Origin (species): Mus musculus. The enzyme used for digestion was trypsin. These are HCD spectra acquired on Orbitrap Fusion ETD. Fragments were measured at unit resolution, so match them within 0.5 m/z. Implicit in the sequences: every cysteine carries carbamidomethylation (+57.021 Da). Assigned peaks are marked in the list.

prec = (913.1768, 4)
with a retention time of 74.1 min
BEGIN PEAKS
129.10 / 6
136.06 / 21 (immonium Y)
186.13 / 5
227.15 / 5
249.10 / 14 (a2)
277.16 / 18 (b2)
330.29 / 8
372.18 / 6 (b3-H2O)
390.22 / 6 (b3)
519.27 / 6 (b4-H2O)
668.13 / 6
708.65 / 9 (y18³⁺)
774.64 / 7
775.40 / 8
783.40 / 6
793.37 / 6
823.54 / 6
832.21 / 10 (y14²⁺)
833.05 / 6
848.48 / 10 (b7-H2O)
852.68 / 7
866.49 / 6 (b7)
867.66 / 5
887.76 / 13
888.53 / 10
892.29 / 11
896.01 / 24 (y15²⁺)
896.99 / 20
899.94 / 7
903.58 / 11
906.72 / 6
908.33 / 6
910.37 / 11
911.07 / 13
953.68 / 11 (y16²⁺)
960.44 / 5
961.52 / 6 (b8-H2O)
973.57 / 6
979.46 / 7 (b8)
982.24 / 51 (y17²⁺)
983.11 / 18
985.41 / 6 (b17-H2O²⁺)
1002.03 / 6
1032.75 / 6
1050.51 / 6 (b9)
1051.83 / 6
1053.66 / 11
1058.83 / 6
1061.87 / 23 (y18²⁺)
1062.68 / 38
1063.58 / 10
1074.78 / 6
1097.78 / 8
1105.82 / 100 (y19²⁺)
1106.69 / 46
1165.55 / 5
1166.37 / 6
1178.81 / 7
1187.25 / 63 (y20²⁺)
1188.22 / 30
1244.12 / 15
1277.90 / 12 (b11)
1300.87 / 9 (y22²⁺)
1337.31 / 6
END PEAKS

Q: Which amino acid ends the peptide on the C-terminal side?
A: Arginine, written R.

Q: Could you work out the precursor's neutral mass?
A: By the relation M = (m/z − 1.00728) × 4, M is 3648.678 Da.

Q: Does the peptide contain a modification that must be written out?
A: No, there is none to report.

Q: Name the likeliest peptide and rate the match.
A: EFIFSELLANLYSCGDQNTLMEESAEQAQRR [99%]